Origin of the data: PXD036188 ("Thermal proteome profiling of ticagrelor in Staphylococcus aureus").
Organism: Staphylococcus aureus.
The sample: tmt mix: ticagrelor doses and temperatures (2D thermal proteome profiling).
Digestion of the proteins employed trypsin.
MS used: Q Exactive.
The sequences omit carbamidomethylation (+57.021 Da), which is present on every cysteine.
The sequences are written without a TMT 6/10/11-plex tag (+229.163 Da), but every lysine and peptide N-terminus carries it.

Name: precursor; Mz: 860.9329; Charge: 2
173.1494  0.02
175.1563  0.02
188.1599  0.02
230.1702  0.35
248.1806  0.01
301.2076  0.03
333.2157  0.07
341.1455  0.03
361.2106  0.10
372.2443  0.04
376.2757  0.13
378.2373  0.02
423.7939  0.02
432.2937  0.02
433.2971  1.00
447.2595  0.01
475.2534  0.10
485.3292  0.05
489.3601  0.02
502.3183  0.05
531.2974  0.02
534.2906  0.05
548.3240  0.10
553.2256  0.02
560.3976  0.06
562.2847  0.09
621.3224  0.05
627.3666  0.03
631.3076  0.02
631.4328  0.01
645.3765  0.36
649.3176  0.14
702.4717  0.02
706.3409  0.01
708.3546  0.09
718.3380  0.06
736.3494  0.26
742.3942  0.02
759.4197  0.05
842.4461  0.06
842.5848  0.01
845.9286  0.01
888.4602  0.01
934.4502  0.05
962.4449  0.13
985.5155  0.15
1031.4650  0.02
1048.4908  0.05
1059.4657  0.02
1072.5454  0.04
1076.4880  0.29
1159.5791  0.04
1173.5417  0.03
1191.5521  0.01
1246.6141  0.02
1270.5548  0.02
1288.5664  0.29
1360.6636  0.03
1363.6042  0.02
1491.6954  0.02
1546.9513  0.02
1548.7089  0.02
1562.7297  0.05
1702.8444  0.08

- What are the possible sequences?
  - MNSSSPENPN[Deamidated]GK, 99%

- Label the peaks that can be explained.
  433.2971 is y2; 645.3765 is y4; 230.1702 is whole tag; 1076.4880 is b8; 1288.5664 is b10; 736.3494 is b5; 985.5155 is y7; 649.3176 is b4; 962.4449 is b7; 376.2757 is y1; 548.3240 is y3; 361.2106 is b1; 475.2534 is b2; 708.3546 is a5; 562.2847 is b3; 333.2157 is a1; 718.3380 is b5-18; 934.4502 is a7; 1048.4908 is a8; 759.4197 is y5; 621.3224 is a4; 534.2906 is a3; 1072.5454 is y8; 1159.5791 is y9; 341.1455 is int. PEN; 1360.6636 is y11; 627.3666 is y4-18; 1173.5417 is b9; 1059.4657 is b8-17; 1246.6141 is y10; 531.2974 is y3-17; 631.3076 is b4-18; 1270.5548 is b10-18; 742.3942 is y5-17; 553.2256 is int. PENPN[Deamidated]; 447.2595 is a2; 888.4602 is y6

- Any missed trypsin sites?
  The peptide contains none.